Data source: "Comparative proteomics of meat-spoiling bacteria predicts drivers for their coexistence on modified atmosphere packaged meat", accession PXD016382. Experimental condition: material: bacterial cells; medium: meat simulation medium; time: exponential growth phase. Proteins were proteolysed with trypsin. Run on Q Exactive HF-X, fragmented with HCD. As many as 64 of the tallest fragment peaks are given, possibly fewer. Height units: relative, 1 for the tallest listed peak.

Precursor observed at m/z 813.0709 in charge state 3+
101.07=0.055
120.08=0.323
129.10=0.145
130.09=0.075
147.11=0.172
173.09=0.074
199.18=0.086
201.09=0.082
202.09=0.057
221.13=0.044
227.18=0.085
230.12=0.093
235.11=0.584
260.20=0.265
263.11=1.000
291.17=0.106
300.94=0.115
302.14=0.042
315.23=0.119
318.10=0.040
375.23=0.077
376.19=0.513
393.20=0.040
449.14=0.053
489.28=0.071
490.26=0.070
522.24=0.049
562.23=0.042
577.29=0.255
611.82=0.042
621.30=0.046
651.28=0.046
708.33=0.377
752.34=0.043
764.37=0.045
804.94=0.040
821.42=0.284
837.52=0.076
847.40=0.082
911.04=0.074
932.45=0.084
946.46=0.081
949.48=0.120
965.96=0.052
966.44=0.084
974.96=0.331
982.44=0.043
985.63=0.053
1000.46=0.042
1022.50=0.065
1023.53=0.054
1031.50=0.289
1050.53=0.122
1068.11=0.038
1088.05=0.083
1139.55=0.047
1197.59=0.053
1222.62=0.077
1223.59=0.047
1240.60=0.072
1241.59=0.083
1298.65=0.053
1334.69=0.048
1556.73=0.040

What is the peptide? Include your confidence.
  DFILGPTHEETFTQLMSDDIK (very strong)

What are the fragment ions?
263.11	b2
235.11	a2
376.19	b3
708.33	y6
974.96	y17++
120.08	imm. F
1031.50	y18++
821.42	y7
260.20	y2
577.29	y5
147.11	y1
129.10	y1-H2O
1050.53	y9
949.48	y8
230.12	internal TQ
199.18	internal IL-CO
227.18	internal IL
932.45	y8-NH3
966.44	y17-NH3++
1088.05	y19++
847.40	y14++
946.46	y16++
375.23	y3
130.09	y1-NH3
1240.60	b11
489.28	b4
490.26	y4
1022.50	y18-H2O++
101.07	imm. Q
1197.59	y10
449.14	internal MSDD
1298.65	y11
965.96	b17-NH3++
1139.55	b10
393.20	internal GPTH
318.10	internal SDD
1556.73	y13